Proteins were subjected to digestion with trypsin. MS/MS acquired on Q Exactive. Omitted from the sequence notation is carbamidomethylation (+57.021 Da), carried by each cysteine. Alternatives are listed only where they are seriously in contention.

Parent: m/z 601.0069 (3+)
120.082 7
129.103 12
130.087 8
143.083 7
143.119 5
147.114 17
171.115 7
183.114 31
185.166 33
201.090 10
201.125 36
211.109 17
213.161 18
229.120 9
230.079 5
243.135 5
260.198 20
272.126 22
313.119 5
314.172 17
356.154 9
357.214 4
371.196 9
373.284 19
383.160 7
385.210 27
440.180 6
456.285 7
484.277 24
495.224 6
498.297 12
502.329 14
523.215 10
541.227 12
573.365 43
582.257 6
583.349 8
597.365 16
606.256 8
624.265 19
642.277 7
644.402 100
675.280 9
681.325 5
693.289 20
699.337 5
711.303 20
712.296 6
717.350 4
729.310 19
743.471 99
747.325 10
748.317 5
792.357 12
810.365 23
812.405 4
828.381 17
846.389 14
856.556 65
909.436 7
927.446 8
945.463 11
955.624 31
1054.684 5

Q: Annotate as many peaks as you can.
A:
y(1) +K: 147.114
y(2) +L: 260.198
y(3) +L: 373.284
y(4) +E: 502.329
y(5) +A: 573.365
y(6) +A: 644.402
y(7) +V: 743.471
y(8) +I: 856.556
y(9) +V: 955.624
b(2) +EV: 229.120
b(8): 747.325
b(9) +V: 846.389
b(10) +V: 945.463
y(1)-H2O: 129.103
y(1)-NH3: 130.087
b(2)-H2O: 211.109
b(4)-H2O: 383.160
b(5)-H2O: 440.180
b(6)-H2O: 541.227
b(7)-H2O: 642.277
b(8)-H2O: 729.310
b(9)-H2O: 828.381
b(10)-H2O: 927.446
a(2): 201.125
int(AA): 143.083
int(VA-CO): 143.119
int(VA): 171.115
int(VI-CO): 185.166
int(AE): 201.090
int(VI): 213.161
int(GDG): 230.079
int(EL): 243.135
int(VGD): 272.126
int(AEL): 314.172
int(VAAE): 371.196
int(AAEL): 385.210

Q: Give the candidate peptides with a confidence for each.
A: {"EVGDGTTSVVIVAAELLK": 0.99}